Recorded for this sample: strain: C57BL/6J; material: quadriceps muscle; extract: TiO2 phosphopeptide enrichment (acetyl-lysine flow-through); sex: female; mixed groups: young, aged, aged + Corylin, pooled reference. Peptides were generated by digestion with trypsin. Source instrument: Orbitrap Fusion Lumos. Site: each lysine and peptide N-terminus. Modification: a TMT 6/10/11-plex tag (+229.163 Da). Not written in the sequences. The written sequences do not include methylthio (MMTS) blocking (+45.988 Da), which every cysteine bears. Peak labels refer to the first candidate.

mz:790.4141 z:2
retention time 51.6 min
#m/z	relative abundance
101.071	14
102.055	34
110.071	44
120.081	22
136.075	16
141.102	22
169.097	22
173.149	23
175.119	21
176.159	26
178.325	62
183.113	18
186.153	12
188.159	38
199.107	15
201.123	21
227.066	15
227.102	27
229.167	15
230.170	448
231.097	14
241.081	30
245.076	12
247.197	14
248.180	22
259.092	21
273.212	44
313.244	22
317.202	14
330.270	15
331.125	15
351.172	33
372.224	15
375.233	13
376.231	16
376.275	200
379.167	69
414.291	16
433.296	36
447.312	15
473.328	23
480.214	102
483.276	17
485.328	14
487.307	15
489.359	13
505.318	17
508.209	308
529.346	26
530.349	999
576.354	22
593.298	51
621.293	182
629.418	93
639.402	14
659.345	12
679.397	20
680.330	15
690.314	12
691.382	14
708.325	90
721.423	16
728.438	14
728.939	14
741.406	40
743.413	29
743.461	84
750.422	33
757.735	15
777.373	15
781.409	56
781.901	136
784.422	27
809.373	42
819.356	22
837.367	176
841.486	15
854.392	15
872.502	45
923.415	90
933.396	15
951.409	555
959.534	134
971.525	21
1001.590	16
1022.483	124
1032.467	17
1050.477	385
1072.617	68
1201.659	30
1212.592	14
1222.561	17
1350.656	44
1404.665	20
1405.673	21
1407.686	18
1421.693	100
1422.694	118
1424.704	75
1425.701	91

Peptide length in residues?
Length: 10 residues.

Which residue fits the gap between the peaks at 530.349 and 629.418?
It works out to 99.069, which fits valine (V) (residue mass 99.068).

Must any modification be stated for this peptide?
No, none.

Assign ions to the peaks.
376.275 -> y1 | 433.296 -> y2 | 530.349 -> y3 | 629.418 -> y4 | 743.461 -> y5 | 872.502 -> y6 | 959.534 -> y7 | 1072.617 -> y8 | 1201.659 -> y9 | 379.167 -> b1 | 508.209 -> b2 | 621.293 -> b3 | 708.325 -> b4 | 837.367 -> b5 | 951.409 -> b6 | 1050.477 -> b7 | 690.314 -> b4-H2O | 819.356 -> b5-H2O | 933.396 -> b6-H2O | 1032.467 -> b7-H2O | 351.172 -> a1 | 480.214 -> a2 | 593.298 -> a3 | 680.330 -> a4 | 809.373 -> a5 | 923.415 -> a6 | 1022.483 -> a7 | 781.409 -> parent-H2O++ | 781.901 -> parent-NH3++ | 183.113 -> internal IS-H2O | 201.123 -> internal IS | 331.125 -> internal SEN | 102.055 -> immonium E | 230.170 -> whole tag

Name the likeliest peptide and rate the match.
CEISENVPGK, probability 99%

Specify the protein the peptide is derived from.
Myosin-binding protein C, slow-type (Mybpc1, A0A571BEN1), residues 441 to 450.

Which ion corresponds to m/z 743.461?
You are looking at y5 at m/z 743.461, which corresponds to the last 5 residues (NVPGK), charge 1+.

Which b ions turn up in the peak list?
b1, b2, b3, b4, b5, b6 and b7.